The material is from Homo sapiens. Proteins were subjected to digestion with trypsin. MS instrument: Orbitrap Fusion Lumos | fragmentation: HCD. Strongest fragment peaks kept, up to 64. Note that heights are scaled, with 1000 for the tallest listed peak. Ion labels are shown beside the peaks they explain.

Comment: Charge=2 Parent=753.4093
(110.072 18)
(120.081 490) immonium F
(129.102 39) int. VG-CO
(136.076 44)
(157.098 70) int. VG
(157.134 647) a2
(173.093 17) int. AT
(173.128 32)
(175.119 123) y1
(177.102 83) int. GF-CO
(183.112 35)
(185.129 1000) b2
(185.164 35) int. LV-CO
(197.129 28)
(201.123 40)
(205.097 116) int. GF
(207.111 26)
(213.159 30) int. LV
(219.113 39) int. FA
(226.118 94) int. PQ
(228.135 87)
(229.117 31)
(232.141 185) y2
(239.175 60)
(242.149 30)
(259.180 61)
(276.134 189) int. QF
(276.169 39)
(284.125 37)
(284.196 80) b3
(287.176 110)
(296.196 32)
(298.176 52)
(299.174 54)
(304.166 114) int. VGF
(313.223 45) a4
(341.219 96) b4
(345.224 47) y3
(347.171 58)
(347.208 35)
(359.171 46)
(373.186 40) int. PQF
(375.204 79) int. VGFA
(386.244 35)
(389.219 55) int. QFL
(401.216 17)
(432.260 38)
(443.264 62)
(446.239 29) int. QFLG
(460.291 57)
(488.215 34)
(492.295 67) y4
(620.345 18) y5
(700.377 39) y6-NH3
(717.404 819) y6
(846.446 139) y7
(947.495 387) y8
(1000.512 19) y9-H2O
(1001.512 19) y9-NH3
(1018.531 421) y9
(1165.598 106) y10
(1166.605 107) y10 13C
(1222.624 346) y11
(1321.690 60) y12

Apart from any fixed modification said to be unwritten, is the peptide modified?
No, none to report.

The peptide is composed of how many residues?
Its length is 14 residues.

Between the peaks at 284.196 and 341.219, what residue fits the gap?
The gap is 57.023, which matches glycine (G), residue mass 57.021.

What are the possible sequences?
ALVGFATEPQFLGR
Certainty: 99%

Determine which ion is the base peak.
The signal at m/z 185.129 corresponds to b2, namely the first 2 residues (AL), charge 1+.

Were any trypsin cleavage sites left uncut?
None.

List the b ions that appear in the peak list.
b2, b3 and b4.